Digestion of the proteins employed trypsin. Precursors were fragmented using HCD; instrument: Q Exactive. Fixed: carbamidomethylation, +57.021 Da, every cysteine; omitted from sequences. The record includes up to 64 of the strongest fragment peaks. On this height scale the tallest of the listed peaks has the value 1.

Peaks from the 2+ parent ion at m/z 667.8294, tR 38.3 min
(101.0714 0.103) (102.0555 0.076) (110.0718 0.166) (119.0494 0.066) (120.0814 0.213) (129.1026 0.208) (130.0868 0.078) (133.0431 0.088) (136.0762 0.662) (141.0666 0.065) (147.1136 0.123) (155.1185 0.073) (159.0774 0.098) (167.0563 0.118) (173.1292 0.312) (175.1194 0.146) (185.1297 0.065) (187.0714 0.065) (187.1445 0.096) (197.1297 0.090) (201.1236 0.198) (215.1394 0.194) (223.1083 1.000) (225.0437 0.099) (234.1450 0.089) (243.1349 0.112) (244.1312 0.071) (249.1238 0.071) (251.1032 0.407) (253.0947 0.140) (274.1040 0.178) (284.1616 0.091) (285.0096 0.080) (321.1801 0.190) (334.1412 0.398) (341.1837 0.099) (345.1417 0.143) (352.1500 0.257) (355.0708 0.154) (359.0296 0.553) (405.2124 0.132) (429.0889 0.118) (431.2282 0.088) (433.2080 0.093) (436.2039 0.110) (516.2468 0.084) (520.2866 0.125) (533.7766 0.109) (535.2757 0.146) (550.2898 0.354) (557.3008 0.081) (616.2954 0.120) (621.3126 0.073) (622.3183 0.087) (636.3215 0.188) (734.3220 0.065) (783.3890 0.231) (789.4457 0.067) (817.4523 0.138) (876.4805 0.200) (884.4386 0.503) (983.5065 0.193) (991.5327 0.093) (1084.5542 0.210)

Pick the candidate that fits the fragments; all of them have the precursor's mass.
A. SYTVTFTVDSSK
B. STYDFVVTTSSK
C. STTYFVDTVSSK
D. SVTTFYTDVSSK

Pick A, SYTVTFTVDSSK.

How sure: 99%
Peak annotations: imm. F = 120.0814, y1-H2O = 129.1026, y1-NH3 = 130.0868, imm. Y = 136.0762, y1 = 147.1136, int(TV-CO) = 173.1292, int(TV) = 201.1236, a2 = 223.1083, y2 = 234.1450, int(TF) = 249.1238, b2 = 251.1032, y3 = 321.1801, b3-H2O = 334.1412, b3 = 352.1500, b4-H2O = 433.2080, y4 = 436.2039, y10-H2O^2 = 533.7766, y5 = 535.2757, y6 = 636.3215, y7 = 783.3890, y8 = 884.4386, y9 = 983.5065, y10 = 1084.5542